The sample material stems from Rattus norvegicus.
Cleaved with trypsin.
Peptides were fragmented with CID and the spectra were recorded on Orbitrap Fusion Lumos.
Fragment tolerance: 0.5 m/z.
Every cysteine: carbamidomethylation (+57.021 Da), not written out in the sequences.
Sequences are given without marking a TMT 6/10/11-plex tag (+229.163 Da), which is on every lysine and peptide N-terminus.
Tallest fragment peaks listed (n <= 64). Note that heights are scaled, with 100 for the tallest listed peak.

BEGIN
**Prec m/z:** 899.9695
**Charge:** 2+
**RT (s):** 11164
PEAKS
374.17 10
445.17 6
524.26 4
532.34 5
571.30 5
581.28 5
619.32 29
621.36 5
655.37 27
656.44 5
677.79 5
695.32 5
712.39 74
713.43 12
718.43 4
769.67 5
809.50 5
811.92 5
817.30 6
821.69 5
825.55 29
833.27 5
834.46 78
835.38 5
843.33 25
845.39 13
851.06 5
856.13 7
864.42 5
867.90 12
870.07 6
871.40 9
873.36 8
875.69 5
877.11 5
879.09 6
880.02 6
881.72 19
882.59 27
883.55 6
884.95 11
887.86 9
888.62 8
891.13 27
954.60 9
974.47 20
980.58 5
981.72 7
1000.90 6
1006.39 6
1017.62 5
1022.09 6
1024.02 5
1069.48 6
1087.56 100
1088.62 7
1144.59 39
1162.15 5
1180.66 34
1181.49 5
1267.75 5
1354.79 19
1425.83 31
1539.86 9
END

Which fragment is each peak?
y3+	374.17
y4+	445.17
b3+	532.34
b4+	619.32
y6+	655.37
y6+ 13C	656.44
y7-NH3+	695.32
y7+	712.39
y7+ 13C	713.43
y8+	825.55
b6+	845.39
p-H2O++	891.13
y9+	954.60
b7+	974.47
b8-H2O+	1069.48
b8+	1087.56
b8+ 13C	1088.62
b9+	1144.59
y11+	1180.66
y11+ 13C	1181.49
y12+	1267.75
b11+	1354.79
b12+	1425.83
b13+	1539.86

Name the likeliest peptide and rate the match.
SNTSPEELGPLANQL [99%]

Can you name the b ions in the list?
b3, b4, b6, b7, b8, b9, b11, b12 and b13.

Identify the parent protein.
Talin 1 (Tln1, G3V852), residues 1924 to 1938; it is shared, with other genes numbering 1.

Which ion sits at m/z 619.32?
m/z 619.32 represents b4+, namely the first 4 residues (SNTS), charge 1+.